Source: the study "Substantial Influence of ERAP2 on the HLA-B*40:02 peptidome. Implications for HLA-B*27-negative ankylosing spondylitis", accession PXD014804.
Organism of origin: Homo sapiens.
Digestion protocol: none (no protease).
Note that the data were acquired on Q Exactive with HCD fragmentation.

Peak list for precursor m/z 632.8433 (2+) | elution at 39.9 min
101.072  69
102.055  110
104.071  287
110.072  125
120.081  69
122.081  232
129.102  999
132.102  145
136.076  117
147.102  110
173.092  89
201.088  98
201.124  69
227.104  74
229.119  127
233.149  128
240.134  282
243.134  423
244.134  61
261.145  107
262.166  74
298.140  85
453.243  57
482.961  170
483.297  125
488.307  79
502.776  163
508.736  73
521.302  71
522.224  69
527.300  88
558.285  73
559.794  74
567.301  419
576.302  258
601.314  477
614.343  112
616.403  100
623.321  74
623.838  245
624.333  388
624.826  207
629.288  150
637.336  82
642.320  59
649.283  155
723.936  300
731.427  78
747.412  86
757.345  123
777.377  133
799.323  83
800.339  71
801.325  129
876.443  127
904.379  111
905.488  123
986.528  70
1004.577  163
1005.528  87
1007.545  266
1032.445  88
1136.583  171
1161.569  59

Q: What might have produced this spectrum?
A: KEFEDKKVEL 0.99

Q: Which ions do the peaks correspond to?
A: y1 132.102 | y2 261.145 | y4 488.307 | y5 616.403 | y6 731.427 | y8 1007.545 | y9 1136.583 | b5 649.283 | b6 777.377 | b7++ 453.243 | b8++ 502.776 | b9++ 567.301 | y2-H2O 243.134 | y9-H2O++ 559.794 | b2-H2O 240.134 | b8-H2O 986.528 | b9-H2O++ 558.285 | p-H2O++ 623.838 | p-NH3++ 624.333 | imm(E) 102.055 | imm(F) 120.081
Probable co-eluting peptide: REIQDDM[+15.9949]QTL [z=2] - y2 233.149 | b5 642.320 | b6 757.345 | b7 904.379 | b8 1032.445